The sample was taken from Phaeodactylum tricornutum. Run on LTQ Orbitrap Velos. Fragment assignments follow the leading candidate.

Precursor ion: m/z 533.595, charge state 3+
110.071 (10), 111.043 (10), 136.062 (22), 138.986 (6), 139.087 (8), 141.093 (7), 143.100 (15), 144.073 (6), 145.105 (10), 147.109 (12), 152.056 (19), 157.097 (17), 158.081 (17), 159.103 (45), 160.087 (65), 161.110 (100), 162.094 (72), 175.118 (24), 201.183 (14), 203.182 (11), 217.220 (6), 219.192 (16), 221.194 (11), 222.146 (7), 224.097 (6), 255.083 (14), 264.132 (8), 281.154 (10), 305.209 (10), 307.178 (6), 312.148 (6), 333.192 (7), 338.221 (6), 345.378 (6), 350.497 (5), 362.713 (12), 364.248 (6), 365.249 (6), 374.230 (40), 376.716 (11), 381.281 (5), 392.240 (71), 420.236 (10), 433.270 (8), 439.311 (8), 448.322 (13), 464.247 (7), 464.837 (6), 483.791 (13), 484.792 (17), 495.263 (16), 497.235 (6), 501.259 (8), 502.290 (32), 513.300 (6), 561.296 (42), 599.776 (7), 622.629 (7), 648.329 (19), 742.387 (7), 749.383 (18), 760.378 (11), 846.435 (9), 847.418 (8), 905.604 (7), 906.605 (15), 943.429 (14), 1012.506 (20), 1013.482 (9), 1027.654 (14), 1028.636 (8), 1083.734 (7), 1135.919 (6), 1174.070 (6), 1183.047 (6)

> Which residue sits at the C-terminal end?
Arginine, R.

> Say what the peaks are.
ion	m/z
y1	175.118
y5^2	281.154
cleaved tag	305.209
a1	364.248
b1	392.240
y4	464.247
y5	561.296
y6	648.329
y7	749.383
y8	846.435
y10-H3PO4	1012.506

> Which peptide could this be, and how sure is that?
[iTRAQ8plex]-SPPS[Phospho]PTSPSTTR [95%]